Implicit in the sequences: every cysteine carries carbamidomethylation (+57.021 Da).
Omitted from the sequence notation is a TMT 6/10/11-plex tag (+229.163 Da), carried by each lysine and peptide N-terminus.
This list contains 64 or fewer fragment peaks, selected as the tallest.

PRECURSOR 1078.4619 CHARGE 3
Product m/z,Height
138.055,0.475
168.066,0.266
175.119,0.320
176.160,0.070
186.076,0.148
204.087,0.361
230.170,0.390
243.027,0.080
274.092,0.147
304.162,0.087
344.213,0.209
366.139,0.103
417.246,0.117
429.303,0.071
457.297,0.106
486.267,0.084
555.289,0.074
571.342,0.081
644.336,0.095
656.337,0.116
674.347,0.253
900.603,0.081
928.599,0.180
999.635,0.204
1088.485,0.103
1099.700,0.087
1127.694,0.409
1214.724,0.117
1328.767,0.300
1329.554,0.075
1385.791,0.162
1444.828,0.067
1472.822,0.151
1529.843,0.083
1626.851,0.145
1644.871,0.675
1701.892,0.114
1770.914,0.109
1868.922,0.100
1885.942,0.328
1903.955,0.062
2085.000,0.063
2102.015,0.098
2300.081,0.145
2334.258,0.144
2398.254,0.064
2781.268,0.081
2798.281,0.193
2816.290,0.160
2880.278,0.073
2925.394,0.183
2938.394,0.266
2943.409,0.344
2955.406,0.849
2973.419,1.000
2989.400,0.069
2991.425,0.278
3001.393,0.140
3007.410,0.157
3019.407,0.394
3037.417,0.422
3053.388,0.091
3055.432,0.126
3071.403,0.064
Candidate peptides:
1. NINKAQSNGSGN(+0.98)GS(+79.97)DSEM(+15.99)DT(+79.97)SSLER	85%
PTMs: deamidation on N12, phosphorylation on S14, oxidation on M18 and phosphorylation on T20
Intensity explained: 40%
Backbone bonds with an ion: 16 of 24
Residues whose order the peaks leave open: S14-S22
Labelled peaks:
m/z 175.119: y1
m/z 230.170: intact tag
m/z 304.162: y2
m/z 344.213: b1
m/z 417.246: y3
m/z 429.303: a2
m/z 457.297: b2
m/z 486.267: y4-H2O
m/z 571.342: b3
m/z 674.347: y6-H3PO4
m/z 900.603: a4
m/z 928.599: b4
m/z 999.635: b5
m/z 1099.700: a6
m/z 1127.694: b6
m/z 1214.724: b7
m/z 1328.767: b8
m/z 1385.791: b9
m/z 1444.828: a10
m/z 1472.822: b10
m/z 1529.843: b11
m/z 1626.851: b12-H2O
m/z 1644.871: b12
m/z 1701.892: b13
m/z 1770.914: b14-H3PO4
m/z 1885.942: b15-H3PO4
m/z 2102.015: b17-H3PO4

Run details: Species of origin: Homo sapiens. Conditions of this sample: strain: SPC2 induced pluripotent stem cell line; material: iPSC-derived alveolar epithelial type 2 cells; time: day 113 of differentiation; medium: CK+DCI medium, 3D Matrigel alveolospheres. Proteins were subjected to digestion with trypsin. Data were collected on Q Exactive HF-X. Note that fragments of known charge are reported as if singly charged.